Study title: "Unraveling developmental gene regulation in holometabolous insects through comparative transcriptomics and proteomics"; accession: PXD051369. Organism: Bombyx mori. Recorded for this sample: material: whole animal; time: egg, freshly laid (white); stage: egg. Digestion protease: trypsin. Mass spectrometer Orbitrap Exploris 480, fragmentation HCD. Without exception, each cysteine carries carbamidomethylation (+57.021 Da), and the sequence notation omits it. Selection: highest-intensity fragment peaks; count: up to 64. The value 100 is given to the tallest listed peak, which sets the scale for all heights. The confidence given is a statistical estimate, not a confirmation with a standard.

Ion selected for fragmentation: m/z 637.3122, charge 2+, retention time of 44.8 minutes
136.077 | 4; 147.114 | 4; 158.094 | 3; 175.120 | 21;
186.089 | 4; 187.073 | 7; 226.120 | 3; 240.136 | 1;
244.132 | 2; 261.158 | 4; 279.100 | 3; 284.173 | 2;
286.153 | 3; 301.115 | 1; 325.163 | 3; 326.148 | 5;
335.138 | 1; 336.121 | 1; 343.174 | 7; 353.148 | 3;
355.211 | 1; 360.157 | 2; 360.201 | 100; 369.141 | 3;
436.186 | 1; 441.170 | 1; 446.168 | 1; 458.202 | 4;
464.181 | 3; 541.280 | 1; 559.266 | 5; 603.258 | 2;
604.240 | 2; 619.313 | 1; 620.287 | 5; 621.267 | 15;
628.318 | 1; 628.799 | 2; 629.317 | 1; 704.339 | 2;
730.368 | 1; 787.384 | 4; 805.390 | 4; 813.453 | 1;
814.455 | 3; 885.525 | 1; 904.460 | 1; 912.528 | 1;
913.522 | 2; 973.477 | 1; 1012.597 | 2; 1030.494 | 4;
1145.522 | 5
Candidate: KN[+0.9840]GWGTMVSHR
ID confidence: 99%
Formula: C54H84N18O16S
Calculated monoisotopic mass: 1272.6033 Da
Error: +5.1 ppm
Share of listed intensity explained: 18%
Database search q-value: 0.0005
Residues the ladder does not order: M7-H10
Peak assignments: 175.12 [y1]; 629.32 [y5]; 730.37 [y6]; 787.38 [y7]; 973.48 [y8]; 1030.49 [y9]; 1145.52 [y10]; 244.13 [b2]; 158.09 [y1-17]; 226.12 [b2-18]; 628.32 [precursor-18^2+]; 628.80 [precursor-17^2+]